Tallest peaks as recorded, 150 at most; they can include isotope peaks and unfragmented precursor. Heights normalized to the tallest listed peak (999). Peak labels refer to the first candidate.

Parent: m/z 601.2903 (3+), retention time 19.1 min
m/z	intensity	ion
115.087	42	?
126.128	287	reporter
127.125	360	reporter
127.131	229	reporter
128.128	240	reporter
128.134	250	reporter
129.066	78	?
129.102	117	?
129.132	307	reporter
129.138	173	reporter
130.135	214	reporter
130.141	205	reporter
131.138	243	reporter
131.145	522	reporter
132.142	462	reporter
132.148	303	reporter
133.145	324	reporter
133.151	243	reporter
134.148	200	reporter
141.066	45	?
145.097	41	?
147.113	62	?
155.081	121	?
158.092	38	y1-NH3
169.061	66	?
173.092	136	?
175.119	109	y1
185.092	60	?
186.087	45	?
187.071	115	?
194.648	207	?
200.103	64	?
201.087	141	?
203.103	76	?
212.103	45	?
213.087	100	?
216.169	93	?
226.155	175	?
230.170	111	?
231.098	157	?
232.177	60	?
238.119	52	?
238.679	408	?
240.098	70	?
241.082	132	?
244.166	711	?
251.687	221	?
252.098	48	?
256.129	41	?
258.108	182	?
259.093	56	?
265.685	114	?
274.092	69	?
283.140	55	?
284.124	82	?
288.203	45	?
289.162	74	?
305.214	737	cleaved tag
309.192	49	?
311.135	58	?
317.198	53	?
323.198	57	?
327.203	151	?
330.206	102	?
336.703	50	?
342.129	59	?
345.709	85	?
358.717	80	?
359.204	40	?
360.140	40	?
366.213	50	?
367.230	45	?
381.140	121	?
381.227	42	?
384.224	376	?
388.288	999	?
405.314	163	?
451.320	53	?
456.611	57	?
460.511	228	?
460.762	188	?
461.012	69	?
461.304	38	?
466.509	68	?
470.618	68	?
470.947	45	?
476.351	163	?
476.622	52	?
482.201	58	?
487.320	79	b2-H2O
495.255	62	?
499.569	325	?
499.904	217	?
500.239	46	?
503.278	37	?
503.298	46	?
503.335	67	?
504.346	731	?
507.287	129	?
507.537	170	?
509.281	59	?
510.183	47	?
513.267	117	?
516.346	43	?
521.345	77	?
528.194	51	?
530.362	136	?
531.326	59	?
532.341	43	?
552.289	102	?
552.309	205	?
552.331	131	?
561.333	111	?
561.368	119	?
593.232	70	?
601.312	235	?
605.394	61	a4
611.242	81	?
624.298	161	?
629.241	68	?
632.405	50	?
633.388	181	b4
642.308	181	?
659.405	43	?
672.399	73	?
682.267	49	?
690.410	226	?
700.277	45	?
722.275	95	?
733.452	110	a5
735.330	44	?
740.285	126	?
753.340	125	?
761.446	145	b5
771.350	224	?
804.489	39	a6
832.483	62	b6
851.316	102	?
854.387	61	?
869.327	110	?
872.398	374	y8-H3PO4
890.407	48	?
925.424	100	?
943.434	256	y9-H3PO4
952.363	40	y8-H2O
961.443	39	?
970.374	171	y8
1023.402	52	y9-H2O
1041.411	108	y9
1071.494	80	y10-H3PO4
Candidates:
* [TMTpro]-LSGAQAPGPS[Phospho]VPT[Phospho]R (0.90)
Mods: a TMTpro tag on the N-terminus, phosphorylation on S10 and phosphorylation on T13
Calculated monoisotopic mass: 1800.8497 Da
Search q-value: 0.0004
Protein match: Alpha-protein kinase 3 (ALPK3, Q96L96)
Taxon: Homo sapiens
Precursor neutral mass: 1800.849 Da

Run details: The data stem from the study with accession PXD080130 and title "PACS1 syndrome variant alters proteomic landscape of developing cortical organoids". Organism of origin: Homo sapiens. Conditions of this sample: material: cortical organoids. The enzyme used for digestion was trypsin. Which instrument and fragmentation? Orbitrap Fusion Lumos and HCD.